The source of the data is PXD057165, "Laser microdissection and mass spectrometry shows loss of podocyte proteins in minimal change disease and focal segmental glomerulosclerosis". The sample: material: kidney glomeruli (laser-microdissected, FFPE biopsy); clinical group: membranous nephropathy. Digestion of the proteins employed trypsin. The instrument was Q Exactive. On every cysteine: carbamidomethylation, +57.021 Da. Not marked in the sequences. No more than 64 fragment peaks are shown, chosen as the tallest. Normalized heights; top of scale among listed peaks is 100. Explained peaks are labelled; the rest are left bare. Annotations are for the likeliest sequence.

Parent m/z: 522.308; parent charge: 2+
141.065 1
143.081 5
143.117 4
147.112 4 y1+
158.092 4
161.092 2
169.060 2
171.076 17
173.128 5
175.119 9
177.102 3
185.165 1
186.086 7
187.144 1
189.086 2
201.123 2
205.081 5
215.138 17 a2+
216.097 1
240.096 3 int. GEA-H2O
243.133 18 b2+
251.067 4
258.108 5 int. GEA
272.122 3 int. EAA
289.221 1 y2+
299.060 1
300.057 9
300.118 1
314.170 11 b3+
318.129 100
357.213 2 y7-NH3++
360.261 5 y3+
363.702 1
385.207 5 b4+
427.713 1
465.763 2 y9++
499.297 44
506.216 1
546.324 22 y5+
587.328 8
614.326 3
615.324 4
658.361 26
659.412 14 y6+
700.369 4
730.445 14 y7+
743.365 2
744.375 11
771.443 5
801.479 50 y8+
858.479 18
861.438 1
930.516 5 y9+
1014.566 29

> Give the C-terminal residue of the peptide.
K, lysine.

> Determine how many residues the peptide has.
Residue count: 10.

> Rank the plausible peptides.
LEAALGEAK(+14.02)K [85%]

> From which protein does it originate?
Prelamin-A/C (LMNA, P02545), residues 172 to 181.

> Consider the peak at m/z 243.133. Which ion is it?
The peak at m/z 243.133 is assigned to b2+, which represents the first 2 residues (LE), charge 1+.

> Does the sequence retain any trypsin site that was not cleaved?
None present.

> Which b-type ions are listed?
b2, b3 and b4.